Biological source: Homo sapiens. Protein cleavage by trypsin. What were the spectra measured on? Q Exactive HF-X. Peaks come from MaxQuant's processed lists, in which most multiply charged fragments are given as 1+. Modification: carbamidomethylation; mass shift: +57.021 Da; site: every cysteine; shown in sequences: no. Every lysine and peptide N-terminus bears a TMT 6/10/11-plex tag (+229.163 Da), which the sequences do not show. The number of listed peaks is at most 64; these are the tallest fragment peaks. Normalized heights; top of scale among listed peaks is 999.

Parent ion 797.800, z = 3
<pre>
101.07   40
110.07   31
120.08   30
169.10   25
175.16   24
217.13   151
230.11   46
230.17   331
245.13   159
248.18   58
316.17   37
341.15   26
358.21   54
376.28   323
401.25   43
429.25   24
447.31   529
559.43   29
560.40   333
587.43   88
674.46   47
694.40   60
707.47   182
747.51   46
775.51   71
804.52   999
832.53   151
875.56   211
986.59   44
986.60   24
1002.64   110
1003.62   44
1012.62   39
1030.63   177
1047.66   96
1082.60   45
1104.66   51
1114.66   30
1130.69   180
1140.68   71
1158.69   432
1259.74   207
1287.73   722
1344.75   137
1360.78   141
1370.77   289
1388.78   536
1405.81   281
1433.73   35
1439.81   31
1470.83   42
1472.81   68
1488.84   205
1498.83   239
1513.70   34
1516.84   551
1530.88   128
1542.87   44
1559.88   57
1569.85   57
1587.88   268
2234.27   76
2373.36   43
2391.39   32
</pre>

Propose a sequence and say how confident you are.
* KSTGPTQETQAPFIAK (0.99)

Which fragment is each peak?
y1 376.28
y2 447.31
y3 560.40
y4 707.47
y5 804.52
y6 875.56
y7 1003.62
y8 1104.66
b1 587.43
b2 674.46
b3 775.51
b4 832.53
b6 1030.63
b7 1158.69
b8 1287.73
b9 1388.78
b10 1516.84
b11 1587.88
y7-NH3 986.59
b6-H2O 1012.62
b7-H2O 1140.68
b9-H2O 1370.77
b10-H2O 1498.83
b11-H2O 1569.85
a1 559.43
a3 747.51
a6 1002.64
a7 1130.69
a8 1259.74
a9 1360.78
a10 1488.84
a11 1559.88
parent 2391.39
internal AP 169.10
internal PF-CO 217.13
internal TQ 230.11
internal PF 245.13
internal APF 316.17
internal PFI 358.21
internal APFI 429.25
immonium Q 101.07
immonium F 120.08
whole tag 230.17

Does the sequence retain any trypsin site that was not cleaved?
1, after K1.

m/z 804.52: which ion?
m/z 804.52: y5, the last 5 residues (PFIAK), charge 1+.

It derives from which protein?
Zinc finger protein 185 (ZNF185, O15231), residues 202 to 217.